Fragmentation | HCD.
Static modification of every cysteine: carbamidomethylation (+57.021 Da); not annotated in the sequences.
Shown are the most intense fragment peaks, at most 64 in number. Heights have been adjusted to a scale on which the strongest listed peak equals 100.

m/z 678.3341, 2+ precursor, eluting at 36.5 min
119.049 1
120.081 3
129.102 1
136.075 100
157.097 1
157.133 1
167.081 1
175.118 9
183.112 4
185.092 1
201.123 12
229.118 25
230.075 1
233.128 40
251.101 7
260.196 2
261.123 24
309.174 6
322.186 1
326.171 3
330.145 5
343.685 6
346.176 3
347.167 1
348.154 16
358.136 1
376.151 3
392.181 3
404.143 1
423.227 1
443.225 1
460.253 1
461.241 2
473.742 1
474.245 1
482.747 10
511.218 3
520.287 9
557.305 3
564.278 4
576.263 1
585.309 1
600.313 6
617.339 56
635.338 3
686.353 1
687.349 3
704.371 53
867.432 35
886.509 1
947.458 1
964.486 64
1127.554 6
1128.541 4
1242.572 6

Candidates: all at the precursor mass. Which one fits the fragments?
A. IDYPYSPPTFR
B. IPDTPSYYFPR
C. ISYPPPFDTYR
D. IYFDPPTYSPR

IDYPYSPPTFR, choice A. Ion types: b and y; matched: 14 for A, 3 for B, 4 for C and 2 for D.

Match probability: 99%
Matched peaks:
m/z 120.081: F immonium
m/z 136.075: Y immonium
m/z 157.097: internal SP-CO
m/z 167.081: internal SP-H2O
m/z 175.118: y1
m/z 185.092: internal SP
m/z 201.123: a2
m/z 229.118: b2
m/z 233.128: internal YP-CO
m/z 251.101: internal YS
m/z 261.123: internal YP
m/z 309.174: y5²⁺
m/z 322.186: y2
m/z 330.145: internal PYS-H2O
m/z 343.685: y6-H2O²⁺
m/z 346.176: internal PTF
m/z 348.154: internal PYS
m/z 376.151: internal DYP
m/z 392.181: b3
m/z 443.225: internal PPTF
m/z 473.742: y8-H2O²⁺
m/z 474.245: y8-H2O²⁺ iso1
m/z 482.747: y8²⁺
m/z 511.218: internal YPYS
m/z 520.287: y4
m/z 564.278: y9²⁺
m/z 600.313: y5-NH3
m/z 617.339: y5
m/z 687.349: y6-NH3
m/z 704.371: y6
m/z 867.432: y7
m/z 947.458: y8-NH3
m/z 964.486: y8
m/z 1127.554: y9
m/z 1242.572: y10